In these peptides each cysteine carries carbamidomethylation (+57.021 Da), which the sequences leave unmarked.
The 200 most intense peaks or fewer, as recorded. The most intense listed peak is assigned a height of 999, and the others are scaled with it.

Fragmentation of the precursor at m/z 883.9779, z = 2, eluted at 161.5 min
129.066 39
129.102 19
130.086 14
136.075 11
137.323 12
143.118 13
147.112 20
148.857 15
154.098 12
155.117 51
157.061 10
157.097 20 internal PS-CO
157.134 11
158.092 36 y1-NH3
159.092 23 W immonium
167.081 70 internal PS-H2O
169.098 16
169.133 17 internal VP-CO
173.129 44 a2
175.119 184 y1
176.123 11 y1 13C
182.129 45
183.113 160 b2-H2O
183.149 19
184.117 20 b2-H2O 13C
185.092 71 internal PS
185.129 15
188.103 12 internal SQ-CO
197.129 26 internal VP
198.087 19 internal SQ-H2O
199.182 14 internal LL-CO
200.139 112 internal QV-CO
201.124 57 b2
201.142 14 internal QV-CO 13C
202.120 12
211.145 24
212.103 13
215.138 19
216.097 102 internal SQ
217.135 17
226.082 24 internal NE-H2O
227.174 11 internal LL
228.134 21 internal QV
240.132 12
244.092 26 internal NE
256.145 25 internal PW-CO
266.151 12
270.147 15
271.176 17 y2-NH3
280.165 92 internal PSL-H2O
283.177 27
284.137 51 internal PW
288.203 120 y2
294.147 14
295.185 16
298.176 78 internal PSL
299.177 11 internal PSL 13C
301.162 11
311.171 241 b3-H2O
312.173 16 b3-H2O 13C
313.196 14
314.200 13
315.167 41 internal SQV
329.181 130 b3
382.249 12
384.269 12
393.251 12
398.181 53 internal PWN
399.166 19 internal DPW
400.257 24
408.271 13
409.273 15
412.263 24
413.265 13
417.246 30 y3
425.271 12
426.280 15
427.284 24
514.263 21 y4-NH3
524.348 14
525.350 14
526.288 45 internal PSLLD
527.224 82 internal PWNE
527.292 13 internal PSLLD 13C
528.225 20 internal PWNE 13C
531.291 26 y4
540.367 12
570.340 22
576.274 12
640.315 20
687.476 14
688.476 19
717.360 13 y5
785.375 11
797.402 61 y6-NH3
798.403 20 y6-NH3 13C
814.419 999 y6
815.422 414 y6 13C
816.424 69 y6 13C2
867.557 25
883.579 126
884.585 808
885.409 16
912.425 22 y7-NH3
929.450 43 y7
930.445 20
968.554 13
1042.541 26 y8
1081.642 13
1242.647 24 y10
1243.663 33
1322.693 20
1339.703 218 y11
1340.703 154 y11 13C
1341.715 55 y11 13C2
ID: LSQVPSLLDPWNEIR
Posterior probability: 99%
Mass error: +2.8 ppm | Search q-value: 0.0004 | Organism: Chlamydomonas reinhardtii | Order taken from the database: L1-S2, S6-L7

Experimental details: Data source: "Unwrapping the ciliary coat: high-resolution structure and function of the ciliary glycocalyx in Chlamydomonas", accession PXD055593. Sample species: Chlamydomonas reinhardtii. The sample: strain: M32; genotype: wild type; material: isolated cilia. The protease here was trypsin. MS/MS on Q Exactive HF, fragmentation by HCD.